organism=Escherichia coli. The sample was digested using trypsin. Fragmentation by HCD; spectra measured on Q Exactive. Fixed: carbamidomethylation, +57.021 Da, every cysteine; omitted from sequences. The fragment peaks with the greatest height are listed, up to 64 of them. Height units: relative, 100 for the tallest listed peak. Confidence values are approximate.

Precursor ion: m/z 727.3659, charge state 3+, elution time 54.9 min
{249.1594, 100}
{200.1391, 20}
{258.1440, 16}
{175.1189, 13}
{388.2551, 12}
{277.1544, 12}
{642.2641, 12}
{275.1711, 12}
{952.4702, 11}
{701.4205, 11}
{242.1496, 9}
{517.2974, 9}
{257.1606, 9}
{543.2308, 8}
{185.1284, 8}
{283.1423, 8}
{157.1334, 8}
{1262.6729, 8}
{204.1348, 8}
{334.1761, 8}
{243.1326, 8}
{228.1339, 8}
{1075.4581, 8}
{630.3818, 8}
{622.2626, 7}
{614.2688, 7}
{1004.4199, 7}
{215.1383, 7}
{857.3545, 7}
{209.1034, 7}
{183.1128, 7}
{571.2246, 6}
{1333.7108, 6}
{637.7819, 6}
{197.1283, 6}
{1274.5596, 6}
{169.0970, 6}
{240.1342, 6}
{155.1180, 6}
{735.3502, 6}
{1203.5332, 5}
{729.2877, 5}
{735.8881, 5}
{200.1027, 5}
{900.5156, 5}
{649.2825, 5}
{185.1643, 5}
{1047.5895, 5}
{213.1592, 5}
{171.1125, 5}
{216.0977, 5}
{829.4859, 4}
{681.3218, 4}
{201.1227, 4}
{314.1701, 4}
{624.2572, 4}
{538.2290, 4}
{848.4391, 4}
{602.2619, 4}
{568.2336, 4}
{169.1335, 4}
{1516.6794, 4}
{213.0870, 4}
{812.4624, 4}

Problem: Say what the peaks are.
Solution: y2 +QK (275.1711), y3 +L (388.2551), y4 +E (517.2974), y5 +L (630.3818), y6 +A (701.4205), y8 +AQ (900.5156), y9 +F (1047.5895), y11 +SQ (1262.6729), y12 +A (1333.7108), y13(2+) +H (735.8881), y18(2+) (952.4702), b2 +YI (277.1544), b3 +G (334.1761), y2-H2O (257.1606), y2-NH3 (258.1440), a2 (249.1594), internal AL-CO (157.1334), internal IG (171.1125), internal AL (185.1284), internal AQ (200.1027), internal HA (209.1034), internal LE-CO (215.1383), internal SQ (216.0977), internal LQ (242.1496), internal LE (243.1326), internal ALE (314.1701)

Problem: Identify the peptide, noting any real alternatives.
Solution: YIGASSMHASQFAQALELQK (near certain, 99%)

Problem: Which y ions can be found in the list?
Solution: y2, y3, y4, y5, y6, y8, y9, y11, y12, y13 and y18.

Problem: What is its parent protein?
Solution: 1-deoxyxylulose-5-phosphate synthase YajO (yajO, P77735), residues 153 to 172.